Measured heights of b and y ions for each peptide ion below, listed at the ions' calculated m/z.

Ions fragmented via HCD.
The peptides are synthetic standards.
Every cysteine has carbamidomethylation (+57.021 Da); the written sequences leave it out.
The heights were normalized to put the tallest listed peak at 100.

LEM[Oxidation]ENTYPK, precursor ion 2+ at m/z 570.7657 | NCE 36
mz:147.113, y:15, assignment:y1+
mz:243.134, y:23, assignment:b2+
mz:244.166, y:100, assignment:y2+
mz:390.169, y:3, assignment:b3+
mz:407.229, y:18, assignment:y3+
mz:449.702, y:1, assignment:y7++
mz:508.277, y:8, assignment:y4+
mz:519.212, y:2, assignment:b4+
mz:622.320, y:14, assignment:y5+
mz:751.362, y:19, assignment:y6+
mz:898.398, y:17, assignment:y7+
mz:1027.440, y:8, assignment:y8+

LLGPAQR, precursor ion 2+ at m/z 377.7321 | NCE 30
mz:175.119, y:12, assignment:y1+
mz:227.175, y:9, assignment:b2+
mz:236.137, y:10, assignment:y4++
mz:264.648, y:4, assignment:y5++
mz:374.215, y:5, assignment:y3+
mz:471.267, y:14, assignment:y4+
mz:528.289, y:100, assignment:y5+
mz:641.373, y:18, assignment:y6+

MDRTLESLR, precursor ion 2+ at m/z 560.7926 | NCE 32
mz:175.119, y:79, assignment:y1+
mz:247.075, y:8, assignment:b2+
mz:288.203, y:4, assignment:y2+
mz:375.235, y:29, assignment:y3+
mz:403.176, y:11, assignment:b3+
mz:417.195, y:3, assignment:b7++
mz:437.759, y:100, assignment:y7++
mz:495.272, y:8, assignment:y8++
mz:504.278, y:11, assignment:y4+
mz:617.362, y:14, assignment:y5+
mz:718.409, y:29, assignment:y6+
mz:746.350, y:26, assignment:b6+
mz:833.382, y:23, assignment:b7+
mz:946.466, y:20, assignment:b8+

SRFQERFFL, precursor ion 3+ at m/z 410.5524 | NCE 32
mz:132.102, y:25, assignment:y1+
mz:244.140, y:12, assignment:b2+
mz:279.170, y:3, assignment:y2+
mz:391.209, y:4, assignment:b3+
mz:402.709, y:100, assignment:b6++
mz:476.243, y:20, assignment:b7++
mz:519.267, y:7, assignment:b4+
mz:549.778, y:8, assignment:b8++
mz:582.340, y:3, assignment:y4+
mz:648.310, y:9, assignment:b5+
mz:711.382, y:5, assignment:y5+
mz:951.480, y:3, assignment:b7+

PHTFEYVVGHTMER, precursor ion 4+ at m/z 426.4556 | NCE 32
mz:175.119, y:100, assignment:y1+
mz:235.119, y:86, assignment:b2+
mz:304.162, y:5, assignment:y2+
mz:306.642, y:6, assignment:b5++
mz:336.167, y:9, assignment:b3+
mz:337.158, y:38, assignment:y5++
mz:365.669, y:58, assignment:y6++
mz:415.203, y:85, assignment:y7++
mz:435.202, y:15, assignment:y3+
mz:464.737, y:31, assignment:y8++
mz:467.220, y:7, assignment:b12+++
mz:483.235, y:7, assignment:b4+
mz:536.250, y:51, assignment:y4+
mz:546.269, y:9, assignment:y9++
mz:612.278, y:27, assignment:b5+
mz:673.309, y:9, assignment:y5+
mz:730.330, y:46, assignment:y6+
mz:775.341, y:10, assignment:b6+
mz:829.398, y:18, assignment:y7+

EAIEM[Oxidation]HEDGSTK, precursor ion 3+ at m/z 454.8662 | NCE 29
mz:147.113, y:15, assignment:y1+
mz:201.087, y:7, assignment:b2+
mz:248.160, y:9, assignment:y2+
mz:314.171, y:1, assignment:b3+
mz:335.193, y:3, assignment:y3+
mz:387.175, y:40, assignment:y7++
mz:392.214, y:22, assignment:y4+
mz:460.693, y:68, assignment:y8++
mz:525.214, y:100, assignment:y9++
mz:581.756, y:50, assignment:y10++
mz:617.274, y:10, assignment:y11++
mz:636.284, y:29, assignment:y6+
mz:773.342, y:36, assignment:y7+
mz:920.378, y:5, assignment:y8+

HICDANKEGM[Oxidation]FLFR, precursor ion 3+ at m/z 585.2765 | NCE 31
mz:175.119, y:41, assignment:y1+
mz:251.150, y:96, assignment:b2+
mz:322.187, y:19, assignment:y2+
mz:365.191, y:5, assignment:y5++
mz:411.181, y:13, assignment:b3+
mz:435.271, y:21, assignment:y3+
mz:484.716, y:29, assignment:b8++
mz:522.271, y:16, assignment:y8++
mz:526.208, y:32, assignment:b4+
mz:582.340, y:33, assignment:y4+
mz:597.245, y:34, assignment:b5+
mz:614.811, y:22, assignment:y10++
mz:660.279, y:4, assignment:b11++
mz:672.324, y:11, assignment:y11++
mz:711.288, y:41, assignment:b6+
mz:752.340, y:100, assignment:y12++
mz:786.397, y:59, assignment:y6+
mz:790.355, y:3, assignment:b13++
mz:808.882, y:41, assignment:y13++
mz:839.383, y:10, assignment:b7+
mz:915.439, y:40, assignment:y7+
mz:1043.534, y:8, assignment:y8+
mz:1343.641, y:3, assignment:y11+